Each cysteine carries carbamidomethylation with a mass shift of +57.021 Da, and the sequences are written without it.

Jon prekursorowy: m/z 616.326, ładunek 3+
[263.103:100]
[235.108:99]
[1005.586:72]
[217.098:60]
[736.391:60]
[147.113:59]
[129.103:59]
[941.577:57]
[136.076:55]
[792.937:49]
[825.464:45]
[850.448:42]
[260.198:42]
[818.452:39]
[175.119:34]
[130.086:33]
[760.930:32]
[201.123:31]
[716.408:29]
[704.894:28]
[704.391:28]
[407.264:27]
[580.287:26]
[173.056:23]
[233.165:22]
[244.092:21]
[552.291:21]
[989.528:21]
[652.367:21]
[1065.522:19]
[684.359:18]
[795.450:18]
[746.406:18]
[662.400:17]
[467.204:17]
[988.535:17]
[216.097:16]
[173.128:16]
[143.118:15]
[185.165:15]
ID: FDLSQNHPLGM(ox)AIFLK - firm
Modifications: oxidation on M11
Chemical formula: C85H131N21O23S
Cleavages seen: 8 of 15
Protein: Fatty acid synthase (FASN, P49327)
Protein positions: 1772-1787
Observed mass: 1845.956 Da
Fragment matches:
147.11	y1
260.20	y2
407.26	y3
795.45	y7
1005.59	y9
736.39	y13^2+
792.94	y14^2+
850.45	y15^2+
263.10	b2
129.10	y1-H2O
130.09	y1-NH3
684.36	y12-NH3^2+
704.39	y13-CH4SO^2+
760.93	y14-CH4SO^2+
818.45	y15-CH4SO^2+
235.11	a2
173.13	internal LS-CO
201.12	internal LS
216.10	internal SQ
467.20	internal SQNH
704.89	y13-CH4SO^2+ M+1

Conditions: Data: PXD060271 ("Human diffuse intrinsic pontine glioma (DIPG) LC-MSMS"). The sample was sourced from Homo sapiens. The sample: material: cells; extract: anti-Flag immunoprecipitation. Proteins were digested with trypsin. MS2 spectra: HCD, acquired on Q Exactive HF.